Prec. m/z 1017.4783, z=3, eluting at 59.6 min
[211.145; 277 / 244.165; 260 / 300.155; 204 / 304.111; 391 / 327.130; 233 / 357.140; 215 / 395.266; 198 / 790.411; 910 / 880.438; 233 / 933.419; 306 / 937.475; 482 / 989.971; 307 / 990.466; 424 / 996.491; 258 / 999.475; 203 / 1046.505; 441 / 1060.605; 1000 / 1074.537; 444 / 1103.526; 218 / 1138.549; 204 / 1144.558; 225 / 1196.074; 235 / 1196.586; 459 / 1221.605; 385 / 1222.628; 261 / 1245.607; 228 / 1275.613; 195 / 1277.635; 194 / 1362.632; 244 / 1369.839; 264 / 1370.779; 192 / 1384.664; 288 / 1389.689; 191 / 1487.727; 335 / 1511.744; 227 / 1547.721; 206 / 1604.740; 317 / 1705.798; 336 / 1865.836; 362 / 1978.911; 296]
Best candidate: DGTTADVDAIILC[Carbamidomethyl]TGYYFHFPFLEER (0.99)
Mods: carbamidomethylation on C13; Precursor error: -1.2 ppm; Share of listed intensity explained: 54%; Cleavages seen: 14 of 25; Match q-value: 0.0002; Measured neutral mass: 3049.413 Da; Residues whose order the peaks leave open: D1-D6, A9-I10, P21-R26
Peak identities: DAI internal 300.155, YY internal 327.130, b_4-H2O 357.140, y_6 790.411, y_14 2+ 933.419, y_7 937.475, y_15 2+ 989.971, y_15 2+ M+1 990.466, y_16 2+ 1046.505, y_8 1074.537, y_18 2+ 1138.549, y_19 2+ 1196.074, y_9 1221.605, y_20 2+ 1245.607, y_10 1384.664, y_11 1547.721, y_12 1604.740, y_13 1705.798, y_14 1865.836, y_15 1978.911

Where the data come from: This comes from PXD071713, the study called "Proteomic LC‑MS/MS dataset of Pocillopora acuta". Sample: Pocillopora acuta. The sample: material: whole larvae (pool of 10); time: stage 4 settler. The protein sample was treated with trypsin for digestion. Acquisition: HCD on Q Exactive HF.